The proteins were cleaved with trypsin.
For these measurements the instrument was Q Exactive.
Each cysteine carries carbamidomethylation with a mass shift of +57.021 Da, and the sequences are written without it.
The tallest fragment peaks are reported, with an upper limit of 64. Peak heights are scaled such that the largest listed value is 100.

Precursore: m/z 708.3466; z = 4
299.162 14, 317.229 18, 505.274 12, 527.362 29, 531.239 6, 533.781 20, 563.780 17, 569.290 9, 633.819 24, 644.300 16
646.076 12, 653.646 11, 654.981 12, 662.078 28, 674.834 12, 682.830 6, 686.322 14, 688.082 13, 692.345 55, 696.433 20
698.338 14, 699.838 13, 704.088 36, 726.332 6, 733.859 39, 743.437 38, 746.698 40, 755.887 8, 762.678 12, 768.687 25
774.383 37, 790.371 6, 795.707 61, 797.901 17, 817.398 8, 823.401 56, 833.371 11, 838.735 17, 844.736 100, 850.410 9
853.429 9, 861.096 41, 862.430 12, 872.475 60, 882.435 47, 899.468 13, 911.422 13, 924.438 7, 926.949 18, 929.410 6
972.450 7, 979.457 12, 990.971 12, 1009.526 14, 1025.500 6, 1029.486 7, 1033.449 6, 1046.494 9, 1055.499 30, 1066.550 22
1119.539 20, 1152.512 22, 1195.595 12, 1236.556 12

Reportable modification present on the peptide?
Yes, specifically oxidation on M5.

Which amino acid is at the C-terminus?
Lysine (K).

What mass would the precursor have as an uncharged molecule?
From (m/z − 1.00728) × 4 we get 2829.357 Da.

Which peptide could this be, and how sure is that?
1. ANLFM(ox)KEQEEKAEAEGHESEPIGLK (confident, 99%)

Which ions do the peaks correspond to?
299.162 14 unassigned, 317.229 18 unassigned, 505.274 12 y9^2, 527.362 29 y5, 531.239 6 unassigned, 533.781 20 y10^2, 563.780 17 unassigned, 569.290 9 unassigned, 633.819 24 y12^2, 644.300 16 unassigned
646.076 12 unassigned, 653.646 11 b17^3, 654.981 12 unassigned, 662.078 28 y23^4, 674.834 12 unassigned, 682.830 6 b11^2, 686.322 14 unassigned, 688.082 13 unassigned, 692.345 55 precursor-64^4, 696.433 20 unassigned
698.338 14 y13^2, 699.838 13 unassigned, 704.088 36 precursor-17^4, 726.332 6 unassigned, 733.859 39 y14^2, 743.437 38 y7, 746.698 40 y20^3, 755.887 8 unassigned, 762.678 12 unassigned, 768.687 25 b20^3
774.383 37 unassigned, 790.371 6 unassigned, 795.707 61 y21^3, 797.901 17 y15^2, 817.398 8 unassigned, 823.401 56 unassigned, 833.371 11 b7-17, 838.735 17 b22^3, 844.736 100 y22^3, 850.410 9 b7
853.429 9 y16-18^2, 861.096 41 unassigned, 862.430 12 y16^2, 872.475 60 y8, 882.435 47 y23^3, 899.468 13 unassigned, 911.422 13 b16^2, 924.438 7 unassigned, 926.949 18 y17^2, 929.410 6 unassigned
972.450 7 unassigned, 979.457 12 unassigned, 990.971 12 y18^2, 1009.526 14 y9, 1025.500 6 unassigned, 1029.486 7 unassigned, 1033.449 6 unassigned, 1046.494 9 y19-18^2, 1055.499 30 y19^2, 1066.550 22 y10
1119.539 20 y20^2, 1152.512 22 b20^2, 1195.595 12 y11, 1236.556 12 b10